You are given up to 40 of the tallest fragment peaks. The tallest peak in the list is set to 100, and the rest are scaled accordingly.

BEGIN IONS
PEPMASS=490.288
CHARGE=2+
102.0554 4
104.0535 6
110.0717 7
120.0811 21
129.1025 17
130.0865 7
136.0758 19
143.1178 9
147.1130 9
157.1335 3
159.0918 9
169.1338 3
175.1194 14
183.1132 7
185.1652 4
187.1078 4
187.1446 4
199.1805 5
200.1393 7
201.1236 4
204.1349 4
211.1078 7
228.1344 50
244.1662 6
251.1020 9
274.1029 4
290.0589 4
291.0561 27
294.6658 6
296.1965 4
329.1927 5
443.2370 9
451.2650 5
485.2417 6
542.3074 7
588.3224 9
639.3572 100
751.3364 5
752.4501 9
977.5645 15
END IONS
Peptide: LNLPVNPGR
Match confidence: 0.99
Calculated monoisotopic mass: 978.5611 Da | Matched intensity: 46% | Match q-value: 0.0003 | Observed mass: 978.561 Da | Residues the ladder does not order: L1-N2, P7-G8
Labelled peaks:
639.3572  y6
228.1344  b2
175.1194  y1
752.4501  y7
443.2370  y4
211.1078  b2-NH3
200.1393  a2
542.3074  y5
329.1927  y3

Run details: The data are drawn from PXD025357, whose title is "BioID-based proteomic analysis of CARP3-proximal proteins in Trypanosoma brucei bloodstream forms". The origin of the sample is Trypanosoma brucei. Recorded for this sample: material: cells; time: bloodstream form. The protease used was trypsin. Instrument: Q Exactive. Multiply charged fragments may be listed at their singly charged m/z, since the data were charge-deconvoluted.